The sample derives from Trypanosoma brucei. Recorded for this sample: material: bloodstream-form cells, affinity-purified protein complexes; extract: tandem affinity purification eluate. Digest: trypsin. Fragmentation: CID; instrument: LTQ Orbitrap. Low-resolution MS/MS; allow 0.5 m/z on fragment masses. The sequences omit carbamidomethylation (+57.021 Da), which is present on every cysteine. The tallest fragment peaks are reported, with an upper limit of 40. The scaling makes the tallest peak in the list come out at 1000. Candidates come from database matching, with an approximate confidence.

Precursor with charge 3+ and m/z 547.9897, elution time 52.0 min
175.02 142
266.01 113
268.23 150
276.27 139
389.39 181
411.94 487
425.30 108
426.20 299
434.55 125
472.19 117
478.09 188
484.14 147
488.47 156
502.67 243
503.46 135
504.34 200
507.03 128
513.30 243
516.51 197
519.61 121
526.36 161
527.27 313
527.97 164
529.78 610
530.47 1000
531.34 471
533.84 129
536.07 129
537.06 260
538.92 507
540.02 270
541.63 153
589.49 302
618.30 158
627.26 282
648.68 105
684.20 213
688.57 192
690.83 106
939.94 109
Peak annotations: y1 = 175.02, y2 = 276.27, y3 = 389.39, b9 2+ = 478.09, y4 = 502.67, b10 2+ = 527.27, b5 = 541.63, y5 = 589.49, b13 2+ = 684.20, y6 = 688.57
Best match: LAKLDINDAVSLLTR
Match confidence: secure
Molecular formula: C72H128N20O23
Share of listed intensity explained: 22%
Neutral mass: 1640.947 Da
Order not fixed by the main ion series: L1-D5, I6-A9